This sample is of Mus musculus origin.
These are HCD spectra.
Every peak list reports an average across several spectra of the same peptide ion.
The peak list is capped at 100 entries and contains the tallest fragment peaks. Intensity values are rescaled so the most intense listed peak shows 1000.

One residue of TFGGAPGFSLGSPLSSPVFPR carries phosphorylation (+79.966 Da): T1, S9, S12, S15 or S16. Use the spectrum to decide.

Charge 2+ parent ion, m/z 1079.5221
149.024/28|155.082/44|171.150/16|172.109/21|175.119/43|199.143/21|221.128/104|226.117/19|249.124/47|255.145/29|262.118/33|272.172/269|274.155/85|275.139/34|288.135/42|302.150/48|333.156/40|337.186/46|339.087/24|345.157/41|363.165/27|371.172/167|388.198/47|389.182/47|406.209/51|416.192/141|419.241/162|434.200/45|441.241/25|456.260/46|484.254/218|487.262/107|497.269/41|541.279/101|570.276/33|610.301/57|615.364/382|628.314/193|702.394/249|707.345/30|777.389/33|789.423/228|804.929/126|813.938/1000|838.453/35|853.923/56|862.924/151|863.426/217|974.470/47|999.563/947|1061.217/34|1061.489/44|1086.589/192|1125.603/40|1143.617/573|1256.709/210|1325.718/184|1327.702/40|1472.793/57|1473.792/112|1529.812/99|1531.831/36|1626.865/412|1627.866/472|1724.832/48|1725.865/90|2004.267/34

S9 is the modified position, so the peptide reads TFGGAPGFS(ph)LGSPLSSPVFPR. Fits S9, not S12: y10 at 1086.589, y11 at 1143.617 and y12 at 1256.709. With the modification on S9 there is a fit to y7 at 789.423, y9 at 999.563 and y11 at 1143.617; with it on S15 there is not. What is seen for y6 at 702.394, y9 at 999.563 and y11 at 1143.617 fits S9 and does not fit S16.

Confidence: 0.99
Fragment annotation: 813.94 (y16-98^2+); 999.56 (y9); 1143.62 (y11); 1627.87 (y16-98 M+1); 1626.87 (y16-98); 615.36 (y5); 272.17 (y2); 702.39 (y6); 789.42 (y7); 863.43 (y16^2+ M+1); 1256.71 (y12); 1086.59 (y10); 1325.72 (y13-98); 419.24 (y3); 862.92 (y16^2+); 416.19 (b5-18); 221.13 (a2); 1529.81 (y15-98); 1472.79 (y14-98); 853.92 (y16-18^2+); 406.21 (a5); 1724.83 (y16); 302.15 (internal PGF); 974.47 (b11-98); 249.12 (b2); 434.20 (b5); 155.08 (internal PG); 175.12 (y1); 288.14 (b3-18); 345.16 (b4-18); 333.16 (internal FGGA); 1125.60 (y11-18); 262.12 (internal FGG); 255.15 (y2-17); 363.17 (b4); 226.12 (internal GAP)